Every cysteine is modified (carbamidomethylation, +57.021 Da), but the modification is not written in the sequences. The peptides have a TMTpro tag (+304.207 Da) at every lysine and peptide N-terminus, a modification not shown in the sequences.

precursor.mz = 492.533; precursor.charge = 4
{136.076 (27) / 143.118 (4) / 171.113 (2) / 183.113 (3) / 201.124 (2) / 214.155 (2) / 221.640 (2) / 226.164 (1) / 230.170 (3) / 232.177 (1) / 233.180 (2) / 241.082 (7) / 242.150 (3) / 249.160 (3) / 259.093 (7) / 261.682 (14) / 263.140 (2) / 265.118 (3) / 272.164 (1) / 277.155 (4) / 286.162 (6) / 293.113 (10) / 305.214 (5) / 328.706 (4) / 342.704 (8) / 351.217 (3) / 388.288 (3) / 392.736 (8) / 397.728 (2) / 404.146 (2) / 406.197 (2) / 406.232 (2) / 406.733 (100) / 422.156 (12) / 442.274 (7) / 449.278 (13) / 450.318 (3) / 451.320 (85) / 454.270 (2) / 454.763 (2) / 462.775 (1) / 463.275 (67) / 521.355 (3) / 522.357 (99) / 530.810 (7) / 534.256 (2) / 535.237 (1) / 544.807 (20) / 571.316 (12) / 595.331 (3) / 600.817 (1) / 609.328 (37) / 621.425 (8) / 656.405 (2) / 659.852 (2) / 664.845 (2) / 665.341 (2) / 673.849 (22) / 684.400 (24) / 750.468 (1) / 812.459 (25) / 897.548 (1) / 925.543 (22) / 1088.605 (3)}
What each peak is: 451.32 [y1 +K], 226.16 [y1(2+)], 522.36 [y2 +A], 261.68 [y2(2+)], 621.43 [y3 +V], 750.47 [y4 +E], 442.27 [b1 +H], 221.64 [b1(2+)], 571.32 [b2 +E], 286.16 [b2(2+)], 684.40 [b3 +I], 342.70 [b3(2+)], 812.46 [b4 +Q], 406.73 [b4(2+)], 925.54 [b5 +I], 463.28 [b5(2+)], 1088.61 [b6 +Y], 544.81 [b6(2+)], 609.33 [b7(2+) +E], 673.85 [b8(2+) +E], 277.16 [b2-H2O(2+)], 397.73 [b4-H2O(2+)], 454.27 [b5-H2O(2+)], 454.76 [b5-NH3(2+)], 600.82 [b7-NH3(2+)], 664.85 [b8-H2O(2+)], 665.34 [b8-NH3(2+)], 656.41 [a3], 897.55 [a5], 143.12 [internal VA-CO], 171.11 [internal VA], 214.16 [internal IQ-CO], 241.08 [internal EE-H2O], 242.15 [internal IQ], 259.09 [internal EE], 265.12 [internal YE-CO], 293.11 [internal YE], 404.15 [internal YEE-H2O], 406.20 [internal IYE], 422.16 [internal YEE], 534.26 [internal QIYE], 535.24 [internal IYEE], 136.08 [Imm-Y], 305.21 [intact tag]
Sequence: HEIQIYEEVAK
Reliability: near certain
Modifications: only the fixed ones | Bonds covered: 10 of 10 | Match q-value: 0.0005 | Protein match: Protein PALS2 (Pals2, Q9JLB0) | Location: 335-345 | Neutral mass: 1966.103 Da

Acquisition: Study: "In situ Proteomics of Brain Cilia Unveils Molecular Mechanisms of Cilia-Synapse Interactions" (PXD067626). The sample under study is from Mus musculus. Sample conditions: extract: streptavidin-enriched biotinylated proteins; fraction: fraction 4. Digestion was done with trypsin. The experiment used HCD for fragmentation.